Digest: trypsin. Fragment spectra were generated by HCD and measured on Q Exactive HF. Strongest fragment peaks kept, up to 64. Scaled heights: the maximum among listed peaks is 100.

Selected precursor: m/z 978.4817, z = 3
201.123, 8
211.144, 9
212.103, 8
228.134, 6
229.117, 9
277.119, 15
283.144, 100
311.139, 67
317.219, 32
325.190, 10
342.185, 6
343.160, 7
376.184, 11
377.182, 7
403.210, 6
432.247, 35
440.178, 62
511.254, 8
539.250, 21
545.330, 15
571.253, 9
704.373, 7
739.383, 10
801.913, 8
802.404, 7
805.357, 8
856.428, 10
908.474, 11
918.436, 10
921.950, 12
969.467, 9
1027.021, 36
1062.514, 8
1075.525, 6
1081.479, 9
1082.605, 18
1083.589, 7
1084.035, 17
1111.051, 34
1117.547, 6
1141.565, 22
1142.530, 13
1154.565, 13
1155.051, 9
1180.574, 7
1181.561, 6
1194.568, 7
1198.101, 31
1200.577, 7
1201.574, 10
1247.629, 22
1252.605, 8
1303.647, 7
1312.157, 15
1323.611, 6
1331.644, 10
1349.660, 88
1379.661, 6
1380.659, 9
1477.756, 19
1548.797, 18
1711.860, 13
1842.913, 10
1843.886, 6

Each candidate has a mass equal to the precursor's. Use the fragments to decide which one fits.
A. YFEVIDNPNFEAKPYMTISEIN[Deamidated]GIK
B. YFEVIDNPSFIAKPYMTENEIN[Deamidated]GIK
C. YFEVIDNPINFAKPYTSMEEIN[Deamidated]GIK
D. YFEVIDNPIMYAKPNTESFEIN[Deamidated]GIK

Pick D, YFEVIDNPIMYAKPNTESFEIN[Deamidated]GIK. Matched b and y ions by option: 12 for A, 12 for B, 15 for C and 22 for D.

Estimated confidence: 99%
Explained peaks: y3 (317.219), y4 (432.247), y5 (545.330), y8 (908.474), y11 (1252.605), y12 (1349.660), y13 (1477.756), y13++ (739.383), y14 (1548.797), y15 (1711.860), y15++ (856.428), y16 (1842.913), y16++ (921.950), y18++ (1027.021), y19++ (1084.035), y20++ (1141.565), y21++ (1198.101), y22++ (1247.629), y23++ (1312.157), b2 (311.139), b3 (440.178), b4 (539.250), y12-H2O (1331.644), y19-NH3++ (1075.525), y23-NH3++ (1303.647), a2 (283.144), a4 (511.254), EV-CO internal (201.123), PI internal (211.144), NP internal (212.103), EV internal (229.117), FE internal (277.119), NPI internal (325.190), PIM internal (342.185), IDN internal (343.160), FEV internal (376.184)